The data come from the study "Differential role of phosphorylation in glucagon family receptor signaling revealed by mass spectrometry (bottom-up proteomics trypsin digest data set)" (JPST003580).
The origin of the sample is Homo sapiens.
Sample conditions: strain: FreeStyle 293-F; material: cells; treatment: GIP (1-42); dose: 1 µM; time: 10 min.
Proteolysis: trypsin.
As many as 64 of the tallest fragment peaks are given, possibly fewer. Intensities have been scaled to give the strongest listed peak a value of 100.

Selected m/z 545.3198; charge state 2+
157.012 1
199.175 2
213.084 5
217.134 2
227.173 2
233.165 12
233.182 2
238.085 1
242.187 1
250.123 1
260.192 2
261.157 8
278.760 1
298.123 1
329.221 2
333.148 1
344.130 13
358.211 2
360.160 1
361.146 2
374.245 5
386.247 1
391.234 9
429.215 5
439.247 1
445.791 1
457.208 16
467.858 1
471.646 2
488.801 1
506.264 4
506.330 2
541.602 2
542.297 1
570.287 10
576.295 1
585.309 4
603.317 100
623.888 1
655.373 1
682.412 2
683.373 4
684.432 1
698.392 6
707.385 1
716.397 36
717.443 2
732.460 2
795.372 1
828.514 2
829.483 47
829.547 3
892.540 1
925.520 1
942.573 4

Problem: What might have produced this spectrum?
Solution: FLILPDMLK (firm)

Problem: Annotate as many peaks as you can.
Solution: 213.08 internal PD, 227.17 internal LI, 233.17 a2, 242.19 y2-18, 260.19 y2, 261.16 b2, 344.13 internal PDM, 360.16 internal DML, 374.25 b3, 391.23 y3, 457.21 internal LPDM, 506.26 y4, 585.31 y5-18, 603.32 y5, 698.39 y6-18, 716.40 y6, 829.48 y7, 925.52 b8-18, 942.57 y8

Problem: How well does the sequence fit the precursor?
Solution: The calculated m/z is 545.3225, so the error is -4.9 ppm.

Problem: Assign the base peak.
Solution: m/z: 603.317 | Ion: y5 | Description: the last 5 residues (PDMLK), charge 1+

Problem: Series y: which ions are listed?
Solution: y2, y3, y4, y5, y6, y7 and y8.

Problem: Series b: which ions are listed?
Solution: b2 and b3.